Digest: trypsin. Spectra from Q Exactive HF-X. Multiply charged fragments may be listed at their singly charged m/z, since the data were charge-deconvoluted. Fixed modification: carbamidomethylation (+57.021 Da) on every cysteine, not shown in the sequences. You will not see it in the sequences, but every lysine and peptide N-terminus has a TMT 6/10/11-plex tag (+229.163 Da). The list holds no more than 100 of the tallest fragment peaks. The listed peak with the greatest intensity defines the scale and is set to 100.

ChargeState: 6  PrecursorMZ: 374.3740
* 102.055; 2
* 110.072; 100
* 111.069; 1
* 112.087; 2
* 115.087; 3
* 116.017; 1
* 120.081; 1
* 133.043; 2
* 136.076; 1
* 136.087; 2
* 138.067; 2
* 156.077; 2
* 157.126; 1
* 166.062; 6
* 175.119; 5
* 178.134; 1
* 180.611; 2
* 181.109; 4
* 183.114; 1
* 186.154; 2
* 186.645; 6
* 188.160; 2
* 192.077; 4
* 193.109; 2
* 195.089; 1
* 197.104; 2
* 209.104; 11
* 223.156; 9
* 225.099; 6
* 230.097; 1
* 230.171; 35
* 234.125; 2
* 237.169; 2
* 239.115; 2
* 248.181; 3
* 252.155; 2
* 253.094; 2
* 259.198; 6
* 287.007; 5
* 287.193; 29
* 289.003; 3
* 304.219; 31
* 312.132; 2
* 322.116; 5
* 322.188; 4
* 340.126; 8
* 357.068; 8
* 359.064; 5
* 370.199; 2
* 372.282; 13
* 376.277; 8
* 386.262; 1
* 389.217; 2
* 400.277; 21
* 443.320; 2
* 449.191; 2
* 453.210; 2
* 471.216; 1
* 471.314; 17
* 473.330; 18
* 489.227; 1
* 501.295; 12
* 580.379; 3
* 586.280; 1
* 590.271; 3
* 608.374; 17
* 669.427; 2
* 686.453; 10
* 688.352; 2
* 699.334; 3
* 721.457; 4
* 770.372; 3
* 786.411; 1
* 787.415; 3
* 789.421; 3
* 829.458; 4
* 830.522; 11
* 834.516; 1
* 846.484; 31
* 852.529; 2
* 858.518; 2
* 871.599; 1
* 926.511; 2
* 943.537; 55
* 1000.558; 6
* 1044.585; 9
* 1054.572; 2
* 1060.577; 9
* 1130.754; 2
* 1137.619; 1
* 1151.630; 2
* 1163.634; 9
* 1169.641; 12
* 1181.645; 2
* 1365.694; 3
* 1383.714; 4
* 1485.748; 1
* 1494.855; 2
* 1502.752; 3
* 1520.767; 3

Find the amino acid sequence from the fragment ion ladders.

Neutral mass 2240.200 Da (precursor m/z 374.3740, 6+).

y series from the C-terminal end, starting value H2O + H+ (19.018):
y1 376.277: +357.259 = K(+229.16)
y2 473.330: +97.053 = P
y4 686.453: +213.123 = a gap that could be G + R, or N + V
y5 846.484: +160.031 = C(+57.02)
y6 943.537: +97.053 = P
y7 1044.585: +101.048 = T
y8 1181.645: +137.060 = H
y10 1383.714: +202.069 = a gap that could be A + M, or D + S
y11 1520.767: +137.053 = H
Last y ion to MH+: 720.44 = an unresolved gap

b series | from N-terminus | start H+ (1.007):
b1 287.193: +286.186 = G with the terminal +229.16
b2 400.277: +113.084 = L/I
b3 471.314: +71.037 = A
b4 608.374: +137.060 = H
b5 721.457: +113.083 = L/I
b6 858.518: +137.061 = H
b8 1060.577: +202.059 = a gap that could be A + M, or D + S

These singly charged ions give only part of the sequence: GLAHLH{202.059}HTPC{213.123}PK. L stands for leucine or isoleucine, which have the same mass.

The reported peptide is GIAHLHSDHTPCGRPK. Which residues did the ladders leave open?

202.059 = SD (calculated 202.059)
213.123 = GR (calculated 213.123)
The peptide's calculated mass is 2240.200 Da.

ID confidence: 99%
Explained peaks: 376.277 -> y1, 473.330 -> y2, 237.169 -> y2++, 686.453 -> y4, 846.484 -> y5, 943.537 -> y6, 1044.585 -> y7, 1181.645 -> y8, 1383.714 -> y10, 1520.767 -> y11, 287.193 -> b1, 400.277 -> b2, 471.314 -> b3, 608.374 -> b4, 721.457 -> b5, 858.518 -> b6, 1060.577 -> b8, 669.427 -> y4-NH3, 829.458 -> y5-NH3, 926.511 -> y6-NH3, 1163.634 -> y8-H2O, 1365.694 -> y10-H2O, 1502.752 -> y11-H2O, 259.198 -> a1, 372.282 -> a2, 443.320 -> a3, 580.379 -> a4, 830.522 -> a6, 181.109 -> AH-CO internal, 197.104 -> HS-CO internal, 209.104 -> AH internal, 225.099 -> HS internal, 239.115 -> HT internal, 253.094 -> DH internal, 322.116 -> HSD-H2O internal, 322.188 -> IAH internal, 340.126 -> HSD internal, 453.210 -> LHSD internal, 471.216 -> PCGR internal, 110.072 -> H immonium, 112.087 -> R-NH3 immonium, 133.043 -> C(cam) immonium, 230.171 -> whole tag